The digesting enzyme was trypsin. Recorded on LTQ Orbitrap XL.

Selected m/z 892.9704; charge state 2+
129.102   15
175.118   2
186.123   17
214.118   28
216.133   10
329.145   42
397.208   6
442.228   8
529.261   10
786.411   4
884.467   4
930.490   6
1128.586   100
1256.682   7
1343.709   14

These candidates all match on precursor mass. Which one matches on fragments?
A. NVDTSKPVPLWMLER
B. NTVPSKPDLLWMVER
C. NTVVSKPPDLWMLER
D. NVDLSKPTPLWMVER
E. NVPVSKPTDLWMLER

D: NVDLSKPTPLWMVER.

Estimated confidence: very strong
Assigned peaks: 175.118 (y1), 186.123 (a2), 214.118 (b2), 216.133 (internal-SK), 329.145 (b3), 442.228 (b4), 529.261 (b5), 786.411 (y13^2+), 884.467 (precursor-17^2+), 930.490 (y7), 1128.586 (y9), 1256.682 (y10), 1343.709 (y11)